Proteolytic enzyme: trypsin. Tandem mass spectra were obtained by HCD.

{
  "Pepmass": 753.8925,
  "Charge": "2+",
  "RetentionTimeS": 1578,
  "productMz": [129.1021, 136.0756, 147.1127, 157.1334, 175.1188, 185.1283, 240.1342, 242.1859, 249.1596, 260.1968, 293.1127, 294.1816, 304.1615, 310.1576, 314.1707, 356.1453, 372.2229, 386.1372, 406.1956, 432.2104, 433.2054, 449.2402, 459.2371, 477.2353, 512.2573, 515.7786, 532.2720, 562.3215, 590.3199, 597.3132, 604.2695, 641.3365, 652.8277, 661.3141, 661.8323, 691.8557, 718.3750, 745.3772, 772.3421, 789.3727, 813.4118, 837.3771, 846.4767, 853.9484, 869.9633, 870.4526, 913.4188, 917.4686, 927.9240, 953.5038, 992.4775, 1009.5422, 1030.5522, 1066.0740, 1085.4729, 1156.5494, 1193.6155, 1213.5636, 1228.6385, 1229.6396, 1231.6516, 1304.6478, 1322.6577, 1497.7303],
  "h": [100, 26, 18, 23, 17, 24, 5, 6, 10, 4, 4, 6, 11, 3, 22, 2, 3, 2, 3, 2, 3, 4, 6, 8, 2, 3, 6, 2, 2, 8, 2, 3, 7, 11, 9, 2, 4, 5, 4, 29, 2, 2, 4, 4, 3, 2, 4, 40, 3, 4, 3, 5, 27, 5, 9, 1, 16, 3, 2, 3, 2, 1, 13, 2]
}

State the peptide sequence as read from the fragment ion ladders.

Charge 2+ and m/z 753.8925 put the neutral mass of the precursor at 1505.770 Da.

Start at 19.018 (water plus a proton) and follow the y series from the C-terminus:
y1 175.1188: +156.1010 = R
y2 304.1615: +129.0427 = E
y3 433.2054: +129.0439 = E
y4 532.2720: +99.0666 = V
y5 661.3141: +129.0421 = E
y6 789.3727: +128.0586 = Q
y7 917.4686: +128.0959 = K
y8 1030.5522: +113.0836 = L/I
y9 1193.6155: +163.0633 = Y
y10 1322.6577: +129.0422 = E
Delta mass, final y ion to intact peptide (MH+): 184.12 = tentatively A + L/I, order unknown

Starting from a proton (1.007), the b series reads from the N-terminus:
b2 185.1283: +184.1210 = tentatively A + L/I, order unknown
b3 314.1707: +129.0424 = E
b4 477.2353: +163.0646 = Y
b5 590.3199: +113.0846 = L/I
b7 846.4767: +256.1568 = tentatively K + Q, order unknown

Combined: [184.1210]EYLKQEVEER. These steps give only the mass of each gap. L stands for leucine or isoleucine, which have the same mass.

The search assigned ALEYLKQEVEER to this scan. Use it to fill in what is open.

- AL: calculated 184.121, observed 184.1210
The peptide's calculated mass is 1505.773 Da.

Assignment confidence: 0.99
Ions assigned: 136.0756: imm Y, 157.1334: a(2), 175.1188: y(1), 185.1283: b(2), 242.1859: int LK, 293.1127: int EY, 304.1615: y(2), 314.1707: b(3), 406.1956: int LEY, 433.2054: y(3), 449.2402: a(4), 459.2371: y(7)^2, 477.2353: b(4), 515.7786: y(8)^2, 532.2720: y(4), 562.3215: a(5), 590.3199: b(5), 597.3132: y(9)^2, 652.8277: y(10)-18^2, 661.3141: y(5), 661.8323: y(10)^2, 718.3750: y(11)^2, 745.3772: parent-17^2, 772.3421: y(6)-17, 789.3727: y(6), 846.4767: b(7), 917.4686: y(7), 1030.5522: y(8), 1193.6155: y(9), 1304.6478: y(10)-18, 1322.6577: y(10)